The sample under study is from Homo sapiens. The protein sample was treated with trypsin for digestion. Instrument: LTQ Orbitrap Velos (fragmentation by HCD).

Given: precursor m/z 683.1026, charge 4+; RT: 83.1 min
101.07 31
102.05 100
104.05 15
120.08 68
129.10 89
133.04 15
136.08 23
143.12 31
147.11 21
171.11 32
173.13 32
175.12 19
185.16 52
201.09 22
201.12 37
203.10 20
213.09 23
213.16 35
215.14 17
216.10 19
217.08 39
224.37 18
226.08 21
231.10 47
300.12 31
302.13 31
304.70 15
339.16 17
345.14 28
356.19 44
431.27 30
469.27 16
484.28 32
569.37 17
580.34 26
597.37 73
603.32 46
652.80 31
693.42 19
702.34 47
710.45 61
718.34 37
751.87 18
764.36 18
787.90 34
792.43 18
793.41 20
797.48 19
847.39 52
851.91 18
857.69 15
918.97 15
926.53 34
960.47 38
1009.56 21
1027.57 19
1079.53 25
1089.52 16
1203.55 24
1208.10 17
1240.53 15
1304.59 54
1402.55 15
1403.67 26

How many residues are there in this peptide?
Its length is 24 residues.

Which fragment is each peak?
101.07 immonium Q, 102.05 immonium E, 129.10 y_1-H2O, 147.11 y_1, 302.13 internal TEA, 345.14 internal TNE, 356.19 internal INQ, 431.27 y_3, 469.27 internal INQL, 484.28 b_4, 569.37 a_5, 580.34 b_5-NH3, 597.37 b_5, 603.32 y_5, 652.80 y_11²⁺, 693.42 b_6-NH3, 702.34 y_12²⁺, 710.45 b_6, 718.34 y_6, 751.87 y_13²⁺, 797.48 b_7, 847.39 y_7, 851.91 y_15²⁺, 926.53 b_8, 960.47 y_8, 1009.56 b_9-H2O, 1027.57 b_9, 1089.52 y_9, 1203.55 y_10, 1304.59 y_11, 1403.67 y_12

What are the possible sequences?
{"KINQLISETEAVVTNELEDGDRQK": "99%"}

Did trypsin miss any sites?
Cleavage was missed after K1 and R22, for a total of 2.

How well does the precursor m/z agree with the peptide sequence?
Expected m/z 683.1043; deviation -2.4 ppm.

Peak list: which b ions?
b4, b5, b6, b7, b8 and b9.